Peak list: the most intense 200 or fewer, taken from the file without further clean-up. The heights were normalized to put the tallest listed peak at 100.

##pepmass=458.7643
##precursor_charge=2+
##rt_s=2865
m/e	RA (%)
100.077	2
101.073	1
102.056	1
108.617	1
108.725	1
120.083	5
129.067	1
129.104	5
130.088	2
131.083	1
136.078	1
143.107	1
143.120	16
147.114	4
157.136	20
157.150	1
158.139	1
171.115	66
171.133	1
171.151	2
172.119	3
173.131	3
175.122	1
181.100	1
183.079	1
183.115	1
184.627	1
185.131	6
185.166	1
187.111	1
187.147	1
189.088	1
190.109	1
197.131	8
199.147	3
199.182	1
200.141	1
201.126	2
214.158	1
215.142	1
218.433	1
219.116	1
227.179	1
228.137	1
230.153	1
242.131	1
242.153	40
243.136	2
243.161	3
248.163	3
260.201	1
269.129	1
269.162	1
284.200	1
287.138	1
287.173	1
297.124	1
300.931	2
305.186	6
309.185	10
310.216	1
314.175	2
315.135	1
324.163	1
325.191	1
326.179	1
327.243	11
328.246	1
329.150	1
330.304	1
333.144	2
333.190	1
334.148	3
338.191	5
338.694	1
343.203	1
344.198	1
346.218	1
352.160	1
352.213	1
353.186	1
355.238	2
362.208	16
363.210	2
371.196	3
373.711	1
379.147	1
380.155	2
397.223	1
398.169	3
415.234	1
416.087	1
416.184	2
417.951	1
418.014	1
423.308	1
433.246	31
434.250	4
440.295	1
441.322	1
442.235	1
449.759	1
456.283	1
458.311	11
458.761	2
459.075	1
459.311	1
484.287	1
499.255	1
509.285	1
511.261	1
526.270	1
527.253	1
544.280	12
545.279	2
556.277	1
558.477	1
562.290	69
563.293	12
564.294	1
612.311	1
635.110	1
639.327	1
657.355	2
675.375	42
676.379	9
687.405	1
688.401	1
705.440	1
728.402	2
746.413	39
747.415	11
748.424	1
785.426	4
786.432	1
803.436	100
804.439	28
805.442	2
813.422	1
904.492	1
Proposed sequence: LGAIEAGGTK
Est. probability: 99%
Not ruled out: none in contention
Chemical formula: C39H69N11O14
Mass error: +12.5 ppm
Intensity explained: 84%
Cleavage: one end was not made by the enzyme
Order not shown by the fragments: none
Annotation: y1 (147.114), y2 (248.163), y3 (305.186), y4 (362.208), y5 (433.246), y6 (562.290), y7 (675.375), y7++ (338.191), y8 (746.413), y8++ (373.711), y9 (803.436), b2 (171.115), b3 (242.153), b4 (355.238), b5 (484.287), y1-H2O (129.104), y1-NH3 (130.088), y2-H2O (230.153), y3-H2O (287.173), y4-H2O (344.198), y5-H2O (415.234), y6-H2O (544.280), y8-H2O (728.402), y9-H2O (785.426), a2 (143.120), a3 (214.158), a4 (327.243), prec-H2O++ (449.759), prec++ (458.761), internal-GA-CO (101.073), internal-GA (129.067), internal-AI-CO (157.136), internal-AI (185.131), internal-IE-CO (215.142), internal-IE (243.136), internal-AGGT (287.138), internal-AIE (314.175), internal-EAGG (315.135), internal-GAIE (371.196), Imm-E (102.056), internal-AI-CO isotope (158.139), b2 isotope (172.119), a4 isotope (328.246), y7++ isotope (338.694), y4 isotope (363.210), y5 isotope (434.250), y6-H2O isotope (545.279), y6 isotope (563.293), y6 2nd isotope (564.294), y7 isotope (676.379), y8 isotope (747.415), y8 2nd isotope (748.424), y9-H2O isotope (786.432), y9 isotope (804.439), y9 2nd isotope (805.442)

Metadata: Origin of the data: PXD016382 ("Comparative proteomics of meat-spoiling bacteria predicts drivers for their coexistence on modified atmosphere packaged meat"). Recorded for this sample: material: bacterial cells; medium: meat simulation medium; time: exponential growth phase. The protease here was trypsin. Acquisition: HCD on Q Exactive HF-X.